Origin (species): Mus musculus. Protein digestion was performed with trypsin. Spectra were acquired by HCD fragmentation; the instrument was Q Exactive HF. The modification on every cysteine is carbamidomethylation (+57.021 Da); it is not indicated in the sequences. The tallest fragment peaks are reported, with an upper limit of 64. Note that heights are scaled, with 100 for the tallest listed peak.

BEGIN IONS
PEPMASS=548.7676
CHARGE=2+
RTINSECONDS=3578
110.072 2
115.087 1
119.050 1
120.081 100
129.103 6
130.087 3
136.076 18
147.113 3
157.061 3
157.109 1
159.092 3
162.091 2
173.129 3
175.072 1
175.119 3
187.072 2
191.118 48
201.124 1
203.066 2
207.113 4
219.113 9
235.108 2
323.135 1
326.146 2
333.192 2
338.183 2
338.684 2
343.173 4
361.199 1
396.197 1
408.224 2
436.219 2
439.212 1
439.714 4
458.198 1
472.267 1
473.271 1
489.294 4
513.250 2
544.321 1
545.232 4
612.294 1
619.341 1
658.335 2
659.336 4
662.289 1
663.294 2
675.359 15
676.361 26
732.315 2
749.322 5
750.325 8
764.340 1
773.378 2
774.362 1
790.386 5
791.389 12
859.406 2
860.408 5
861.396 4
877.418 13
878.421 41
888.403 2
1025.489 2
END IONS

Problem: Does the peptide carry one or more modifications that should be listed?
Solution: No modification to report.

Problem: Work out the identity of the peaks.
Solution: imm. F at 120.081 | y1-H2O at 157.109 | y1 at 175.119 | a2 at 191.118 | FS-CO internal at 207.113 | b2 at 219.113 | FS internal at 235.108 | y6^2+ at 396.197 | y7^2+ at 439.714 | y8^2+ at 513.250 | y6-H2O at 773.378 | y6-NH3 at 774.362 | y6 at 791.389 | y7-H2O at 860.408 | y7-NH3 at 861.396 | y7 at 878.421 | y8 at 1025.489

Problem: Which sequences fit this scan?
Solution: AFSQQSCLR, probable, 85%